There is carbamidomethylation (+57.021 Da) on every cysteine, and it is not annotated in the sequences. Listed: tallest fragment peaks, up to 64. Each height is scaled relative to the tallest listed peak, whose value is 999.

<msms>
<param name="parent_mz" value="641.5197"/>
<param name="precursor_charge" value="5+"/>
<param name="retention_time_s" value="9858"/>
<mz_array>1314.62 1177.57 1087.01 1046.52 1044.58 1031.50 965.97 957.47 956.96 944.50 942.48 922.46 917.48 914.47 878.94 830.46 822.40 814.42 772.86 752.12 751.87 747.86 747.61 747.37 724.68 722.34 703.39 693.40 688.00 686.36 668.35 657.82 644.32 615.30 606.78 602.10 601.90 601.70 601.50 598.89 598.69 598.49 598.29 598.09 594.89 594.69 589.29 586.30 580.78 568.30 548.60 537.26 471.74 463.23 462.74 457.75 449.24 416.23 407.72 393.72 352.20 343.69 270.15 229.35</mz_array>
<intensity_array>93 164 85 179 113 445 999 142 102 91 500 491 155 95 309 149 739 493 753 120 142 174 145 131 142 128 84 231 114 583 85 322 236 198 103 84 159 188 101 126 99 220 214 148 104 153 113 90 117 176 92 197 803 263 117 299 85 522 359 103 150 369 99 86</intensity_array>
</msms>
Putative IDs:
* SIPLRGFDQQMSSLVTEHMESHGTQFLK [very likely]
PTMs: none
Precursor error: +2.5 ppm
Cleavages seen: 14 of 27
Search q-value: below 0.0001
Protein match: Thioredoxin reductase 2, mitochondrial (Txnrd2, Q9JLT4)
Location: 250-277
Species: Mus musculus
Precursor neutral mass: 3202.562 Da
Residues the ladder does not order: S1-I2, P3-Q10, G23-K28
Interpreted peaks: y14^3 (548.60), y10-NH3^2 (580.78), y15^3 (586.30), y10^2 (589.29), y26^5 (601.50), y26^5 iso1 (601.70), y26^5 iso2 (601.90), y26^5 iso3 (602.10), y17^3 (644.32), y11^2 (657.82), PLRGFD internal (686.36), y18^3 (688.00), y6 (693.40), y12^2 (722.34), y13^2 (772.86), y14^2 (822.40), y7 (830.46), y15^2 (878.94), y8 (917.48), y16^2 (922.46), y17-H2O^2 (956.96), y17-NH3^2 (957.47), y17^2 (965.97), y18^2 (1031.50), y9 (1046.52), y19-NH3^2 (1087.01), y10 (1177.57), y11 (1314.62)

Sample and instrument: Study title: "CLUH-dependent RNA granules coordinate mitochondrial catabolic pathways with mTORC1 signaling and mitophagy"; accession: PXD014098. Organism of origin: Mus musculus. The study asks how the mRNA-binding protein CLUH organises mitochondrial metabolism in liver cells in response to nutrients. Label-free proteomics compared primary hepatocytes from liver-specific Cluh knockout mice and wild-type littermates, under basal glucose-rich medium and after 2 h of HBSS starvation. The sample: material: primary hepatocytes; genotype: liver-specific Cluh knockout. The digestion used trypsin. The instrument in this experiment was Q Exactive; ions were fragmented by HCD.